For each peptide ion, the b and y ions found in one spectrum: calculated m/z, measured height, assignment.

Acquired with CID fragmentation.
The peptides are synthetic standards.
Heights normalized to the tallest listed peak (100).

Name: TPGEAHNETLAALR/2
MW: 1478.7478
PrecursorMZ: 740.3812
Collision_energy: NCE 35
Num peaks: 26
288.203 1 y2
359.240 4 y3
385.172 3 b4
430.277 7 y4
456.209 3 b5
512.780 11 y9++
543.361 5 y5
548.299 12 y10++
593.268 4 b6
612.820 13 y11++
641.331 100 y12++
644.409 10 y6
689.857 27 y13++
707.311 7 b7
773.452 14 y7
836.353 4 b8
887.495 35 y8
937.401 3 b9
1024.553 37 y9
1050.485 3 b10
1095.591 22 y10
1121.522 5 b11
1192.559 3 b12
1224.633 5 y11
1281.655 7 y12
1305.643 4 b13

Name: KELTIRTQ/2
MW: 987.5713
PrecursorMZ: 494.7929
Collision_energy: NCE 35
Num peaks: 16
147.076 9 y1
248.124 4 y2
258.145 9 b2
366.224 2 y6++
371.229 11 b3
404.225 16 y3
421.758 9 b7++
430.745 11 y7++
472.277 9 b4
517.309 23 y4
585.361 7 b5
618.357 54 y5
731.441 100 y6
741.462 5 b6
842.509 23 b7
860.484 96 y7

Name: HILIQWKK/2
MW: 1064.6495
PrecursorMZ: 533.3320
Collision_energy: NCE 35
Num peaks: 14
251.150 36 b2
275.208 2 y2
364.234 5 b3
460.279 2 b7++
461.287 5 y3
464.803 7 y7++
477.318 7 b4
589.346 5 y4
605.377 10 b5
702.430 14 y5
791.456 20 b6
815.514 100 y6
919.551 15 b7
928.598 17 y7